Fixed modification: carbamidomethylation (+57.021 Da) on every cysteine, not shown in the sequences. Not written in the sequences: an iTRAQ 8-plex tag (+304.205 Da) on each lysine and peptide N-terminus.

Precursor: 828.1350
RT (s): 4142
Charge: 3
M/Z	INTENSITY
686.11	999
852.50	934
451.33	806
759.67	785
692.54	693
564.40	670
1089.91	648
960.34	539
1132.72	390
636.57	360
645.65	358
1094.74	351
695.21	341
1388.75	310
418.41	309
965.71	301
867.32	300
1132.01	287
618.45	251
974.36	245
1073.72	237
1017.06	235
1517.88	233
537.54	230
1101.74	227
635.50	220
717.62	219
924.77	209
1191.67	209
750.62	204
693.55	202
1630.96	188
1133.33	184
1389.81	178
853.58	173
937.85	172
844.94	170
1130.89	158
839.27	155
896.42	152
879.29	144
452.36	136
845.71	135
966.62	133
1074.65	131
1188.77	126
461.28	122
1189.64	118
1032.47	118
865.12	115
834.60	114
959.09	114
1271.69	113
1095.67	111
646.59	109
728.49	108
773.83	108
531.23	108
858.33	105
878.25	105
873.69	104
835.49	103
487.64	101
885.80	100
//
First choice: ITVVQEVDTVEICGALK
Confidence in the match: confident
Modifications: only the fixed ones
Chemical formula: C95[13C]14H188N26[15N]2O34S
Monoisotopic mass: 2481.3974 Da
Bonds covered: 13 of 16
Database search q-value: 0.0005
Measured neutral mass: 2481.383 Da
Residues the ladder does not order: T2-V3, Q5-V7
Peak annotations:
ion	m/z
b1+	418.41
y1+	451.33
y1+ isotope	452.36
b7++	537.54
y2+	564.40
b3+	618.45
y3+	635.50
b9-H2O++	636.57
b9++	645.65
b10-H2O++	686.11
y4+	692.54
y4+ isotope	693.55
b10++	695.21
b4+	717.62
b11-H2O++	750.62
b11++	759.67
y5-H2O+	834.60
y5+	852.50
y5+ isotope	853.58
b14++	924.77
b15++	960.34
y6+	965.71
y6+ isotope	966.62
b7+	1073.72
b7+ isotope	1074.65
y7+	1094.74
y7+ isotope	1095.67
b8+	1188.77
b8+ isotope	1189.64
b10+	1388.75
b10+ isotope	1389.81
b11+	1517.88
b12+	1630.96

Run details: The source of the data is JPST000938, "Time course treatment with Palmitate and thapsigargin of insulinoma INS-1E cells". Organism of origin: Rattus rattus. Proteins digested, iTRAQ 8-plex labelled, pooled, fractionated by liquid chromatography (fractions each run separately), analysed by LC-MS/MS on LTQ Orbitrap Velos. The sample: material: INS-1E insulinoma cells; strain: INS-1E. The digestion used trypsin. The spectra come from LTQ Orbitrap Velos, and fragmentation was by CID. Fragments were measured at unit resolution, so match them within 0.5 m/z.